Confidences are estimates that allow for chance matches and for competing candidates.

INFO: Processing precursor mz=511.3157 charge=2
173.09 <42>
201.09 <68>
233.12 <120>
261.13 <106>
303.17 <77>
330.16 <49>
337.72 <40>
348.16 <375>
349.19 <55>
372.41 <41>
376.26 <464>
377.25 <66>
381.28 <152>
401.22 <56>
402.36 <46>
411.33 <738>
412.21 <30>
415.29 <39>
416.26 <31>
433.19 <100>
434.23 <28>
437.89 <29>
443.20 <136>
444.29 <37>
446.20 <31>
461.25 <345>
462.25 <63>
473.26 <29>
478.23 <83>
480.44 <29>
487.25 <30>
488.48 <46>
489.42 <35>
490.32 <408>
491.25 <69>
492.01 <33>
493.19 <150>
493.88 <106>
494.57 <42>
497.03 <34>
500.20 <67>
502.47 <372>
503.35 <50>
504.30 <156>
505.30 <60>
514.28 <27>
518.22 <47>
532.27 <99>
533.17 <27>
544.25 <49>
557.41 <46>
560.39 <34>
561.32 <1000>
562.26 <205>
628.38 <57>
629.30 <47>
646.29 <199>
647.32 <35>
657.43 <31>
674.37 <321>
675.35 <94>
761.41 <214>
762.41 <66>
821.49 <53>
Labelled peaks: a2 (233.12) | b2 (261.13) | b3-H2O (330.16) | y4^2 (337.72) | b3 (348.16) | y1 (376.26) | y1 13C (377.25) | y5^2 (381.28) | b4-H2O (443.20) | b4-H2O 13C (444.29) | b4 (461.25) | b4 13C (462.25) | y2-NH3 (473.26) | y2 (490.32) | y2 13C (491.25) | parent-H2O^2 (502.47) | a5 (504.30) | b5-H2O (514.28) | b5 (532.27) | b5 13C (533.17) | y3-NH3 (544.25) | y3 (561.32) | y3 13C (562.26) | b6-H2O (628.38) | b6 (646.29) | b6 13C (647.32) | y4-NH3 (657.43) | y4 (674.37) | y4 13C (675.35) | y5 (761.41) | y5 13C (762.41)
Candidates, best first:
1. FLSLANK(tmt) (almost certain)
Elemental formula: C45[13C]4H81N10[15N]O12
Mass error: -0.2 ppm
Backbone bonds with an ion: 5 of 6
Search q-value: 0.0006
Stretches of unproven order: F1-L2

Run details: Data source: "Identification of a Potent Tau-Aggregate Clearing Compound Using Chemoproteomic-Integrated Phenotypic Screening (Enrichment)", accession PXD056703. This one is from Homo sapiens. Live SH-SY5Y cells treated with probe (5 µM) ± competitor (25 µM) 30 min; lysis, CuAAC click to biotin-azide, MeOH/CHCl3 precipitation, reduction/alkylation, streptavidin enrichment, on-bead trypsin digestion, TMT labelling, fractionation; Orbitrap Fusion Lumos. Conditions of this sample: strain: SH-SY5Y; material: cell lysate; extract: streptavidin enrichment of probe-labelled proteins. Protease for the digest: trypsin. Precursors were fragmented using CID; instrument: Orbitrap Fusion Lumos. The fragment scans are low resolution (about ±0.5 m/z).